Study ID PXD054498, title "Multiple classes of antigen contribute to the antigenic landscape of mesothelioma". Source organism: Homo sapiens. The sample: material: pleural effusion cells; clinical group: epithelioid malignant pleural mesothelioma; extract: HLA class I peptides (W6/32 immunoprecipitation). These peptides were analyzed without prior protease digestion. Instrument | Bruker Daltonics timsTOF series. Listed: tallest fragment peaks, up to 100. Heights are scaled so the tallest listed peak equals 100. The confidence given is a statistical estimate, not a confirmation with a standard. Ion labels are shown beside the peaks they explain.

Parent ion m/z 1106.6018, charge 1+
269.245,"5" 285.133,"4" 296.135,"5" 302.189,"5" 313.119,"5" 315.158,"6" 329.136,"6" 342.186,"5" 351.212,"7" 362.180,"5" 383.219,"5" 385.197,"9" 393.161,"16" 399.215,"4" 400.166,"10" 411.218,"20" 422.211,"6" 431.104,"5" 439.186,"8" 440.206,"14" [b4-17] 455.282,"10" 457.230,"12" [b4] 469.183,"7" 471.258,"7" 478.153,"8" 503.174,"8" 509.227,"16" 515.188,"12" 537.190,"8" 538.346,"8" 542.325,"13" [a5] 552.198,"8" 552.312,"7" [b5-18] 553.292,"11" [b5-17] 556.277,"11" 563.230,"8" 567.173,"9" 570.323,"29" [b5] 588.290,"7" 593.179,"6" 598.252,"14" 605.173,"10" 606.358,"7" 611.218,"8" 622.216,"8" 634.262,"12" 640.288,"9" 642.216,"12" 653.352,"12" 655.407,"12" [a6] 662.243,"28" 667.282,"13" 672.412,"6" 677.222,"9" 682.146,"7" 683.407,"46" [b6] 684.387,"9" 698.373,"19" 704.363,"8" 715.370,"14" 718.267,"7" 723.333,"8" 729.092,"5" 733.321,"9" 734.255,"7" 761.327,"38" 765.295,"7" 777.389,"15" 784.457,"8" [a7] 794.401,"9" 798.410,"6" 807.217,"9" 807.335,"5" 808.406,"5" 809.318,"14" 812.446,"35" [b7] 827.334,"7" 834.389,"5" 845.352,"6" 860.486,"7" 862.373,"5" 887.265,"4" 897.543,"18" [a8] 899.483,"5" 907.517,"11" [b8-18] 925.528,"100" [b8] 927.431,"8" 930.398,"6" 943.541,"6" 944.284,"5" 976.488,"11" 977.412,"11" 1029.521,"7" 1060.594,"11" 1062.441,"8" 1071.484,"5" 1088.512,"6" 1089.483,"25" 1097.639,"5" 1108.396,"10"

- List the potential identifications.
  KVNDILELY (0.99)
Probably mixed in: HFDDFVTNL [z=1] - b2 285.133, b4 515.188, b5 662.243, b6 761.327, b7 862.373